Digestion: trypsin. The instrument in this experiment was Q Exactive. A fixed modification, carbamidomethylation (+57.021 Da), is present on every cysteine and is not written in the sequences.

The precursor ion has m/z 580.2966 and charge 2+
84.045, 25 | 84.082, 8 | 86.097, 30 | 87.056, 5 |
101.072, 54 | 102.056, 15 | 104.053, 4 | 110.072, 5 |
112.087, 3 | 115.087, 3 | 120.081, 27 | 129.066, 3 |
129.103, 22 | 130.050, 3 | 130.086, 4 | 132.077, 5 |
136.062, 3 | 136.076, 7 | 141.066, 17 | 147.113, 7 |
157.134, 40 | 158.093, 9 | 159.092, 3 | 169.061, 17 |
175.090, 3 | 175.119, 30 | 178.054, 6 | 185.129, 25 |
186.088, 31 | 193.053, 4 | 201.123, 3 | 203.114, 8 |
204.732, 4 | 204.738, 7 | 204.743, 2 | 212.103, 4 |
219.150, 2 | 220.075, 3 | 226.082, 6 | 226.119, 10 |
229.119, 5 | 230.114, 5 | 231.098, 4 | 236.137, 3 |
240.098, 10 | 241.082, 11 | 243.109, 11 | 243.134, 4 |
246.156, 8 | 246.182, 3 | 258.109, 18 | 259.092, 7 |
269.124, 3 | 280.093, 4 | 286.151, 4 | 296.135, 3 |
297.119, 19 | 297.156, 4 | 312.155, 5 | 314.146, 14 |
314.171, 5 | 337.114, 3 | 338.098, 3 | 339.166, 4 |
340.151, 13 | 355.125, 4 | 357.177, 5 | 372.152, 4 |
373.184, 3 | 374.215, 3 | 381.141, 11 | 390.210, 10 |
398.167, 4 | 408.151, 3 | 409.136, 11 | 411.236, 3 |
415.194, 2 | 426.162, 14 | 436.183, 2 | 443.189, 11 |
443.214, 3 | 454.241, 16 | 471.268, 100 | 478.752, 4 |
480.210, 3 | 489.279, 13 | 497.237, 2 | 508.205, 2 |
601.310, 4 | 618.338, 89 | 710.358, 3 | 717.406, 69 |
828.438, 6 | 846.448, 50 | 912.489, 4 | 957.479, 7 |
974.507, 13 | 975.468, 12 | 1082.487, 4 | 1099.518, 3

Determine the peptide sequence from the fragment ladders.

The neutral mass is 1158.579 Da for the 2+ precursor at m/z 580.2966.

y ions, from the C-terminus, starting at water plus a proton (19.018):
y1 175.119: +156.101 = R
y2 246.156: +71.037 = A
y3 374.215: +128.059 = Q
y4 471.268: +97.053 = P
y5 618.338: +147.070 = F
y6 717.406: +99.068 = V
y7 846.448: +129.042 = E
y8 974.507: +128.059 = Q
Last y ion to MH+: 185.08 = a gap that could be A + N, or G + Q

b ladder (N-terminus first), start = proton (1.007):
b2 186.088: +185.081 = a gap that could be A + N, or G + Q
b3 314.146: +128.058 = Q
b4 443.189: +129.043 = E

Combined: [185.081]QEVFPQAR. These steps give only the mass of each gap.

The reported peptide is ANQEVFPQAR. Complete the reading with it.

185.081 Da is AN, whose residues add up to 185.080.
The peptide's calculated mass is 1158.578 Da.

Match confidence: near certain
Fragment annotation: 84.05 -> imm(E-H2O), 87.06 -> imm(N), 101.07 -> imm(Q), 102.06 -> imm(E), 112.09 -> imm(R-NH3), 120.08 -> imm(F), 158.09 -> a2, 169.06 -> b2-NH3, 175.12 -> y1, 186.09 -> b2, 201.12 -> int(EV-CO), 226.12 -> int(PQ), 229.12 -> int(EV), 230.11 -> int(QE-CO), 240.10 -> int(QE-H2O), 243.11 -> int(NQ), 246.16 -> y2, 258.11 -> int(QE), 286.15 -> a3, 296.14 -> b3-H2O, 297.12 -> b3-NH3, 297.16 -> int(PQA), 314.15 -> b3, 339.17 -> int(QEV-H2O), 357.18 -> int(QEV), 372.15 -> int(NQE), 374.22 -> y3, 415.19 -> a4, 426.16 -> b4-NH3, 443.19 -> b4, 454.24 -> y4-NH3, 471.27 -> y4, 478.75 -> y8-H2O++, 601.31 -> y5-NH3, 618.34 -> y5, 717.41 -> y6, 828.44 -> y7-H2O, 846.45 -> y7, 957.48 -> y8-NH3, 974.51 -> y8